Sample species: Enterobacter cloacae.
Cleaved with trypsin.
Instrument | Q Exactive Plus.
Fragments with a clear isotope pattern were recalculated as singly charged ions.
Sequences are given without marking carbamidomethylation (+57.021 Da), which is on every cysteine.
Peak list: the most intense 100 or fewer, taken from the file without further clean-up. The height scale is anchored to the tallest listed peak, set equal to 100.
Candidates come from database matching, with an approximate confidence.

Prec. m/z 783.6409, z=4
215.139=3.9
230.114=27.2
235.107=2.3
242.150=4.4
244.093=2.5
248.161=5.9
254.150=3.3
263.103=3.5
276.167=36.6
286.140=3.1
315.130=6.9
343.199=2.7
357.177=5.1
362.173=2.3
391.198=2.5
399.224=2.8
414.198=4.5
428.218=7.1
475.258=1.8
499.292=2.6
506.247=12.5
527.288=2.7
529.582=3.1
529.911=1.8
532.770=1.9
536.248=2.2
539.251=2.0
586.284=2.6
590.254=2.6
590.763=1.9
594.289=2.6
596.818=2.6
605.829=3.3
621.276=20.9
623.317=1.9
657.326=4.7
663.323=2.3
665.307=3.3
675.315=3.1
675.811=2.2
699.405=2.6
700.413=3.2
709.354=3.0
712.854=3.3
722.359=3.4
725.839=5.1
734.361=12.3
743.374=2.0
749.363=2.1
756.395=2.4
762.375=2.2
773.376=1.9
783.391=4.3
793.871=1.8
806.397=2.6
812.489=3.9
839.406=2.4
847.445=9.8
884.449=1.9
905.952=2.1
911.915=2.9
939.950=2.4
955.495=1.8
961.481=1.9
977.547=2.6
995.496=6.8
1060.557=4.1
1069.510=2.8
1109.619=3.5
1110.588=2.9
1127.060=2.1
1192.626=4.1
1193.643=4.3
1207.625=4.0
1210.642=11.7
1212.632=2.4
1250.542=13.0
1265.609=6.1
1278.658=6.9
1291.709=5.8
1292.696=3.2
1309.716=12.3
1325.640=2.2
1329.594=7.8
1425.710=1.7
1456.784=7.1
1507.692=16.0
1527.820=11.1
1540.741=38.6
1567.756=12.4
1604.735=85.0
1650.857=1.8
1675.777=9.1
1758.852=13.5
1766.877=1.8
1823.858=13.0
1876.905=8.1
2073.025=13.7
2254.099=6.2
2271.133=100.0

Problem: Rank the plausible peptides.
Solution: FDVLLVGHLDTVFAPGTVAGRPM[+15.9949]SEDDTR
Confidence: 0.99
Could also be: nothing close

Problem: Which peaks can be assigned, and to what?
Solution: 1604.735 (y15), 1540.741 (y15-CH4SO), 276.167 (y2), 1507.692 (y14), 1758.852 (y17-CH4SO), 1250.542 (y11), 1309.716 (b12), 1210.642 (b11), 1527.820 (b14), 1675.777 (y16), 1456.784 (b13), 995.496 (y28 3+), 1291.709 (b12-H2O), 725.839 (y13 2+), 1192.626 (b11-H2O), 263.103 (b2), 1109.619 (b10), 605.829 (b11 2+), 675.315 (y12 2+), 911.915 (y17 2+), 1069.510 (y20 2+), 590.254 (y10 2+), 596.818 (b11-H2O 2+), 391.198 (y3), 362.173 (b3), 235.107 (a2), 675.811 (y12 2+ isotope), 793.871 (y15-H2O 2+), 475.258 (b4)

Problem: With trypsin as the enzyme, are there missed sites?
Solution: None present.

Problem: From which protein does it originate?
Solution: M20 family metallopeptidase (HWQ14_21415, A0A7H8UJM7), residues 68 to 96.